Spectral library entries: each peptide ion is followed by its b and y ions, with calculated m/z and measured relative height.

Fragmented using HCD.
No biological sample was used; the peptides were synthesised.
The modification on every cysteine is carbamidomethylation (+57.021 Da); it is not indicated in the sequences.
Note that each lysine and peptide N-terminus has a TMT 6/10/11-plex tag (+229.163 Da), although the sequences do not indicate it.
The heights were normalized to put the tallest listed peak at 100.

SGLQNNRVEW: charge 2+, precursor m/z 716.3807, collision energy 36
  205.097, 19 y1
  317.202, 34 b1
  374.224, 36 b2
  487.308, 100 b3
  500.280, 98 b7(2+)
  549.815, 19 b8(2+)
  589.309, 13 y4
  614.336, 93 b9(2+)
  615.366, 90 b4
  703.352, 18 y5
  729.409, 53 b5
  817.395, 23 y6
  843.452, 40 b6
  945.454, 32 y7
  1058.538, 16 y8
  1115.559, 44 y9